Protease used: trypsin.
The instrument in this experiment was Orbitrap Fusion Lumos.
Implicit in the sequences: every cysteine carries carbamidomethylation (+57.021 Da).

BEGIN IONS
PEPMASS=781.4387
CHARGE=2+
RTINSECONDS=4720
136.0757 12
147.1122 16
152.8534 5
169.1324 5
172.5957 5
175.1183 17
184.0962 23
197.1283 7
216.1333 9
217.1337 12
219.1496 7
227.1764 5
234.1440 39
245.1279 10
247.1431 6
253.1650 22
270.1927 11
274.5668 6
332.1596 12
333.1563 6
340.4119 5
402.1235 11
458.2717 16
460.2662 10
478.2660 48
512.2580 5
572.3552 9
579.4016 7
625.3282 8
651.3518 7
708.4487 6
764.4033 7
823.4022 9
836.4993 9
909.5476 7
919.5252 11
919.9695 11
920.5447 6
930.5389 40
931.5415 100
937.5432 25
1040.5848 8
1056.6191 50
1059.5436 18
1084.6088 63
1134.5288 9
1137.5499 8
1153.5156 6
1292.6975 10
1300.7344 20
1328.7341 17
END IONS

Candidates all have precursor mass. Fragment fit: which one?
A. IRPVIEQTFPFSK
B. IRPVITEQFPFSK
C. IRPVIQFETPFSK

Select A (IRPVIEQTFPFSK).

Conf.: firm
Fragment assignments:
y1	147.1122
y2-H2O	216.1333
y2	234.1440
b2-NH3	253.1650
b2	270.1927
PFS internal	332.1596
b8-H2O 2+	460.2662
y4	478.2660
b5	579.4016
y5	625.3282
b6	708.4487
b7	836.4993
a8	909.5476
b8-H2O	919.5252
b8	937.5432
a9	1056.6191
b9	1084.6088
y11	1292.6975
a11	1300.7344
b11	1328.7341